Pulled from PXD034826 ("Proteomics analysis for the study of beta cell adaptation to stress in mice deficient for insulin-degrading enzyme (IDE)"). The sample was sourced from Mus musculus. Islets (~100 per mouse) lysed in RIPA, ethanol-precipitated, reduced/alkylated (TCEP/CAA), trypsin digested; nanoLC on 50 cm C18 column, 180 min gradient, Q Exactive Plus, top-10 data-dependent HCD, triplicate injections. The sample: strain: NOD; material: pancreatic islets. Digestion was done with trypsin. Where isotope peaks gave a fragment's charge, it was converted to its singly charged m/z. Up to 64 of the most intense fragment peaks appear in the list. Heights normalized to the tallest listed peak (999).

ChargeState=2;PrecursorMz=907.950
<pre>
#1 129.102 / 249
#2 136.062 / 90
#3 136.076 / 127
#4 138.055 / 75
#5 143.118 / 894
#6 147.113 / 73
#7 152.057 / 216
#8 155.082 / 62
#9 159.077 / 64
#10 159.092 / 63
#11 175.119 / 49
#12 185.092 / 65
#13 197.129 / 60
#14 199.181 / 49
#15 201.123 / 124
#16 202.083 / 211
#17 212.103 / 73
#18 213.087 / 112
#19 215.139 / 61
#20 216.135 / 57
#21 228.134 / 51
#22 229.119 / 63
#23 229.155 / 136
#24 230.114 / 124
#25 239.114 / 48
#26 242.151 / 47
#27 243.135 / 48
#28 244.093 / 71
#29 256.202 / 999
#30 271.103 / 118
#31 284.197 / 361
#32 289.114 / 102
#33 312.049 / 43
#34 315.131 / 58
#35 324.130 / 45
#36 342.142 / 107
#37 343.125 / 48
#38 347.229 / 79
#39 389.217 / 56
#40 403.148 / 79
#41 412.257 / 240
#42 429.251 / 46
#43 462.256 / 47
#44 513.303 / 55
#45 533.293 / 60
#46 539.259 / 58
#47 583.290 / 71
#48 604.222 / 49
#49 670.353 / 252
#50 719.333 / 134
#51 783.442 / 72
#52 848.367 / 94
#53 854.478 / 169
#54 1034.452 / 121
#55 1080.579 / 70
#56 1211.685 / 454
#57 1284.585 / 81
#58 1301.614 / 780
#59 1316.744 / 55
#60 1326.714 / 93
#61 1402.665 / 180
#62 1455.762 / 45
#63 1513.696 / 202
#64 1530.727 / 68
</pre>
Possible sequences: {"SNSAEDPFIAIHADSKL": "99%"}
Molecular formula: C79H123N21O28
Calculated mass: 1813.8846 Da
Bonds covered: 11 of 16
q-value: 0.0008
Observed mass: 1813.885 Da
Peptide ends: one end was not made by the enzyme
Peak labels:
* 347.23 = y3
* 462.26 = y4
* 533.29 = y5
* 670.35 = y6
* 783.44 = y7
* 854.48 = y8
* 1211.69 = y11
* 1326.71 = y12
* 1455.76 = y13
* 202.08 = b2
* 289.11 = b3
* 604.22 = b6
* 271.10 = b3-H2O
* 342.14 = b4-H2O
* 343.13 = b4-NH3
* 324.13 = int(HAD)
* 403.15 = int(SAED)
* 429.25 = int(PFIA)